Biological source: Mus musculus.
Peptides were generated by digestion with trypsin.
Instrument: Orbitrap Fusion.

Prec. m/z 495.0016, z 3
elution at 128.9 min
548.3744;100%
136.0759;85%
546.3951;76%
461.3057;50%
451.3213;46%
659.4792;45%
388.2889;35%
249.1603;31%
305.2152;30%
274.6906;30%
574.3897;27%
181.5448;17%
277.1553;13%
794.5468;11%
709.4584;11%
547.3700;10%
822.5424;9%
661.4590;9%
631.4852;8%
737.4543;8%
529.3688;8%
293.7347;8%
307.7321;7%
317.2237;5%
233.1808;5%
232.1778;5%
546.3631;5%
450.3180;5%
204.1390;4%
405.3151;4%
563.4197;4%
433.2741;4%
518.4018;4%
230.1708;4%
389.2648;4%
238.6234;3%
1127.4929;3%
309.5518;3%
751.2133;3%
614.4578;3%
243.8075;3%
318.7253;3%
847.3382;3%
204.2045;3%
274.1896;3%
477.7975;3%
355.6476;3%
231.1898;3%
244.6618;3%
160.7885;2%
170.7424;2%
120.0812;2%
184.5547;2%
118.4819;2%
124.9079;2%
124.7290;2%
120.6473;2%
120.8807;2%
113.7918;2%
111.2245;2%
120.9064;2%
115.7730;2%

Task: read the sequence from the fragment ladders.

The precursor appears at m/z 495.0016 with charge 3+; its neutral mass is 1481.983 Da.

y series | from C-terminus | start H2O + H+ (19.018):
y1 451.3213: +432.3035 = K(+304.21)
y2 548.3744: +97.0531 = P
y3 661.4590: +113.0846 = L/I
Delta (MH+ - last y): 821.53 = a gap of unknown composition

b ladder, read from the N-terminal end, beginning with a proton (1.007):
b2 546.3951: +545.3878 = maybe K(+304.21) + L/I; order not shown
b3 659.4792: +113.0841 = L/I
b4 822.5424: +163.0632 = Y
From the final b ion to the whole peptide (MH+ minus water): 642.44 = a gap of unknown composition

Together the steps give <545.3878>LYLPK(+304.21), with each open stretch written as its mass. Any L could be I.

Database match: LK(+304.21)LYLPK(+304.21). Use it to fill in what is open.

- LK(+304.21): calculated 545.386, observed 545.3878
Total: 1481.983 Da calculated, 1481.983 Da from the precursor.

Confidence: 95%
Identified fragments: immonium Y = 136.0759 | internal LY-CO = 249.1603 | y2++ = 274.6906 | internal LY = 277.1553 | tag ion = 305.2152 | y1 = 451.3213 | a2 = 518.4018 | b2-NH3 = 529.3688 | b2 = 546.3951 | y2 = 548.3744 | a3 = 631.4852 | b3 = 659.4792 | y3 = 661.4590 | internal K(+304.21)LY = 709.4584 | a4 = 794.5468 | b4 = 822.5424